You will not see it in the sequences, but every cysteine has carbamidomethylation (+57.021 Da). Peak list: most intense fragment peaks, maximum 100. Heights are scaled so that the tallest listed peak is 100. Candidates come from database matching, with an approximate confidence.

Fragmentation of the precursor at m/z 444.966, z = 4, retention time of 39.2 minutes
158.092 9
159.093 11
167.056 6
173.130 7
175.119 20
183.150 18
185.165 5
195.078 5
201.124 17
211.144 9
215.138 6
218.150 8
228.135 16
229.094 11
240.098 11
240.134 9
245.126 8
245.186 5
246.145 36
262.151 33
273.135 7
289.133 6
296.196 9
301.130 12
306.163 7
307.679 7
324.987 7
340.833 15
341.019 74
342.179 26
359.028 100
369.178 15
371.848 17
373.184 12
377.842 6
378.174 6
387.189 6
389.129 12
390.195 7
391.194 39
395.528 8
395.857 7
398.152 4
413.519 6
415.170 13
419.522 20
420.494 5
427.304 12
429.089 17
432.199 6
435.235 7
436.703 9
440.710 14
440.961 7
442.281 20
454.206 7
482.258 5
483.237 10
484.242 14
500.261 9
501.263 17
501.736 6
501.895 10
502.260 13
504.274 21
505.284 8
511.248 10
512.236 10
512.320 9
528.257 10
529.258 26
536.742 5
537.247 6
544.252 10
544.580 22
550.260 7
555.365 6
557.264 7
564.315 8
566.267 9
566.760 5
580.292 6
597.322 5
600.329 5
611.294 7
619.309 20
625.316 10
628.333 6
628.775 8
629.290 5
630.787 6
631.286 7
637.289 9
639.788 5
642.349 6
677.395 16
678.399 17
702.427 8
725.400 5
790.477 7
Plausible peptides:
#1 KQELEEILHDLESR + a calcium ion in place of two protons (+37.947 Da) (site open) - 90%
Protein's organism: Homo sapiens
Annotation:
175.119	y1
262.151	y2
391.194	y3
504.274	y4
619.309	y5
435.235	y7²⁺
639.788	y10²⁺
550.260	y13³⁺
628.333	b5
511.248	b8²⁺
637.289	b10²⁺
158.092	y1-NH3
245.126	y2-NH3
373.184	y3-H2O
566.267	y9-H2O²⁺
566.760	y9-NH3²⁺
630.787	y10-H2O²⁺
240.134	b2-NH3
369.178	b3-NH3
482.258	b4-NH3
611.294	b5-NH3
628.775	b10-NH3²⁺
440.710	parent-NH3⁴⁺
440.961	parent-NH3⁴⁺+i
631.286	y10-H2O²⁺+i

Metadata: The sample material stems from Homo sapiens. Conditions of this sample: strain: HEK293T; material: cells; genotype: overexpression of GFP-USF2; treatment: GFP-Trap pull-down (bait GFP-USF2); extract: GFP-Trap eluate. The digestion used trypsin. Instrument and fragmentation method: Orbitrap Exploris 240, HCD.